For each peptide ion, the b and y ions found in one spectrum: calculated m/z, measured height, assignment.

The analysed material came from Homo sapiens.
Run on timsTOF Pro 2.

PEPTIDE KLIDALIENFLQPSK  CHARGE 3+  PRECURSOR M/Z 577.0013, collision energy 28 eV
459.26 59 y4
541.33 61 b5
572.34 20 y5
579.33 68 b10^2
654.42 42 b6
719.41 61 y6
748.43 100 b13^2
767.50 18 b7
833.45 69 y7
896.55 73 b8
962.49 18 y8
1075.58 48 y9

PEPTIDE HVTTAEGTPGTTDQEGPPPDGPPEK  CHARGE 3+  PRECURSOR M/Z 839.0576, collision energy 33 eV
338.18 51 b3
370.18 50 y7^2
373.21 29 y3
418.71 49 y8^2
439.23 48 b4
467.24 69 y9^2
470.26 56 y4
495.75 97 y10^2
510.27 41 b5
526.75 60 b11^2
527.28 56 y5
560.27 47 y11^2
577.28 35 b12^2
624.30 48 y12^2
634.79 45 b13^2
639.31 53 b6
642.31 5 y6
681.81 41 y13^2
696.33 28 b7
698.82 10 b14^2
732.34 4 y14^2
739.36 35 y7
763.34 49 b15^2
782.86 48 y15^2
791.85 55 b16^2
797.38 100 b8
836.41 37 y8
840.38 28 b17^2
859.90 72 y17^2
888.91 37 b18^2
894.43 10 b9
910.42 32 y18^2
933.47 70 y9
938.93 41 y19^2
951.45 47 b10
990.49 50 y10
994.95 34 b20^2
1003.45 48 y20^2
1038.97 29 y21^2
1052.50 50 b11
1071.98 32 b22^2
1089.50 32 y22^2
1119.53 32 y11
1120.51 15 b23^2
1153.55 18 b12
1247.59 26 y12
1268.58 49 b13
1362.62 18 y13
1525.68 20 b15
1564.71 32 y15
1582.70 26 b16

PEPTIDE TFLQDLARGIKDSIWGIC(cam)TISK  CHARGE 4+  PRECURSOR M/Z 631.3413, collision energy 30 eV
304.66 100 y5^2
448.28 44 y4
490.27 71 b4
501.77 44 b9^2
539.29 48 y9^2
608.31 44 y5
704.37 33 y12^2
721.39 40 y6
723.39 56 b13^2
778.41 48 y7
867.47 31 y15^2
902.99 77 y16^2
945.52 25 b8
964.49 40 y8
1002.54 34 b9
1017.05 73 y18^2

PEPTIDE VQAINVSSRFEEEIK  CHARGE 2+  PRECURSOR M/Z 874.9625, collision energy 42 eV
299.17 100 b3
389.24 77 y3
518.28 18 y4
625.37 42 b6
712.40 61 b7
799.43 88 b8
1124.56 44 y9
1231.64 8 b11
1489.73 20 b13

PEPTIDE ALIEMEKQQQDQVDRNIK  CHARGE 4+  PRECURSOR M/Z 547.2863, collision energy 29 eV
372.72 60 y6^2
374.24 36 y3
427.26 32 b4
436.75 58 y7^2
494.26 52 y8^2
530.34 53 y4
558.29 41 y9^2
558.30 47 b5
600.31 44 b10^2
622.32 55 y10^2
645.37 47 y5
686.35 34 y11^2
744.44 27 y6
750.40 100 y12^2
814.92 42 y13^2
815.43 86 b7
872.49 20 y7
880.44 51 y14^2
943.49 34 b8
944.96 48 y15^2
987.52 35 y8
1071.55 34 b9
1243.64 11 y10

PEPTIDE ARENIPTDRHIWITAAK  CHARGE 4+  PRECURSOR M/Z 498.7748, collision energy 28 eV
218.15 13 y2
289.19 12 y3
341.19 24 b6^2
357.19 18 b3
390.23 34 y4
401.74 24 y7^2
470.27 25 y8^2
471.23 100 b4
503.32 31 y5
527.28 28 b9^2
548.32 16 y9^2
584.32 40 b5
595.80 49 b10^2
605.84 13 y10^2
652.35 53 b11^2
656.36 33 y11^2
681.37 13 b6
689.40 21 y6
704.89 84 y12^2
745.39 14 b12^2
801.93 10 b13^2
802.48 9 y7
852.45 17 b14^2
887.97 15 b15^2
897.44 14 b8
923.49 8 b16^2
939.54 12 y8
1053.54 7 b9
1095.64 6 y9
1210.67 16 y10

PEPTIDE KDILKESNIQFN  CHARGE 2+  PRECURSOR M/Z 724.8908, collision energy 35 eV
280.13 43 y2
357.21 65 b3
408.19 39 y3
470.30 80 b4
521.27 54 y4
598.39 37 b5
727.43 46 b6
814.47 35 b7
851.39 50 y7
928.51 100 b8
979.48 48 y8
1041.59 41 b9
1092.57 37 y9
1169.65 26 b10
1320.68 47 y11